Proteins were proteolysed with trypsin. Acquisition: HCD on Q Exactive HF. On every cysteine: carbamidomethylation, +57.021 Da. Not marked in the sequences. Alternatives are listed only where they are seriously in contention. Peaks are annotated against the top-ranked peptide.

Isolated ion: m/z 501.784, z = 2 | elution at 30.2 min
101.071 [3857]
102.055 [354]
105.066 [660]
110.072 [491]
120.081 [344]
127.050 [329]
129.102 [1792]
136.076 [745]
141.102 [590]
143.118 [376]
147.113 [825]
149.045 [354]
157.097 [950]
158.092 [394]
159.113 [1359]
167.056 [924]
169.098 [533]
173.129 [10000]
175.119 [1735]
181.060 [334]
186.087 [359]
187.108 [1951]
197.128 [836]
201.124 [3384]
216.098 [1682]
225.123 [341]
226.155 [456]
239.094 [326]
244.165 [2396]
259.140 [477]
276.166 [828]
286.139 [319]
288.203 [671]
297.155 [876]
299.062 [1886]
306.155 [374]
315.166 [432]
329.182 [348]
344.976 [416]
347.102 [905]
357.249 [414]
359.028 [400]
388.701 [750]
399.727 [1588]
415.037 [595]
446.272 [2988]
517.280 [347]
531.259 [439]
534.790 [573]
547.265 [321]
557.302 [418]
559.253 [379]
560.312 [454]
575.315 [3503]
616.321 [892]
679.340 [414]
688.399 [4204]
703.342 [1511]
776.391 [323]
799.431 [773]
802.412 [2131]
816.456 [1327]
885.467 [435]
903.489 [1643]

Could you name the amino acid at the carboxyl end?
It is arginine (R).

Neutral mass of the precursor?
1001.553 Da, obtained as 2 × (m/z − 1.00728).

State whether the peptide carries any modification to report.
No.

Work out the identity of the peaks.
[(101.07, "imm(Q)"), (102.06, "imm(E)"), (158.09, "y1-NH3+"), (159.11, "a2+"), (169.10, "b2-H2O+"), (175.12, "y1+"), (187.11, "b2+"), (259.14, "y2-NH3+"), (276.17, "y2+"), (297.16, "b3-H2O+"), (315.17, "b3+"), (329.18, "internal SQL"), (399.73, "y7-H2O++"), (446.27, "y4+"), (575.32, "y5+"), (688.40, "y6+"), (799.43, "y7-NH3+"), (816.46, "y7+"), (903.49, "y8+")]

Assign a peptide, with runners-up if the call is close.
1) VSQLEGLTR (confidence 99%)
Apparently also in the isolation window: TVVGECLPK [z=2] - y1+ 147.11, b2+ 201.12, y2+ 244.17, y3+ 357.25, y4+ 517.28, y6+ 703.34, y7+ 802.41